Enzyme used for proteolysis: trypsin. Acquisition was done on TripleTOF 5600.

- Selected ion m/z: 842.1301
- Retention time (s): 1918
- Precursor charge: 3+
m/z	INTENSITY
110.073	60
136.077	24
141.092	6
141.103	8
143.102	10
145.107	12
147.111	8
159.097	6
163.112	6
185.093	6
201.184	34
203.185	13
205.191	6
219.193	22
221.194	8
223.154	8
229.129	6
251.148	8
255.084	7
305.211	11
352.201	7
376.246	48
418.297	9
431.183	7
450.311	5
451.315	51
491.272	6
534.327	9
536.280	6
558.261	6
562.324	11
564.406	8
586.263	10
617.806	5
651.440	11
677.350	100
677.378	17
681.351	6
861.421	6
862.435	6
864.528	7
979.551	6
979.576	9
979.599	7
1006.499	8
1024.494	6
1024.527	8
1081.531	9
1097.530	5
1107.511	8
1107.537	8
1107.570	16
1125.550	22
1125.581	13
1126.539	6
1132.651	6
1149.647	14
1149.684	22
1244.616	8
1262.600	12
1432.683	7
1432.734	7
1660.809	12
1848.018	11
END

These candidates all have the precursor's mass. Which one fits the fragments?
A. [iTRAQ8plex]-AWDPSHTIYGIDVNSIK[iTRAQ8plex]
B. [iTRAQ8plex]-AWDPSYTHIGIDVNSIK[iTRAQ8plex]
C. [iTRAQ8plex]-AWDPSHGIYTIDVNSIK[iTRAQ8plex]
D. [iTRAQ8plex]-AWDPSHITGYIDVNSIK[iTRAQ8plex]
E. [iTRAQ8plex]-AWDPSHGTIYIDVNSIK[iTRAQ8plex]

Final answer: B, [iTRAQ8plex]-AWDPSYTHIGIDVNSIK[iTRAQ8plex].

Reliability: confident
Assigned peaks: 677.350 b3, 110.073 immonium H, 451.315 y1, 376.246 b1, 136.077 immonium Y, 1149.684 y8, 1125.550 b7, 1660.809 b12, 1262.600 b8, 1848.018 y14, 651.440 y3, 562.324 b2, 305.211 whole tag, 586.263 int. PSYTH, 534.327 a2, 979.576 y6, 251.148 int. HI, 1107.537 b7-H2O, 223.154 int. HI-CO, 564.406 y2, 1244.616 b8-H2O, 1006.499 b6-H2O, 1432.734 b10, 1024.494 b6, 1132.651 y8-NH3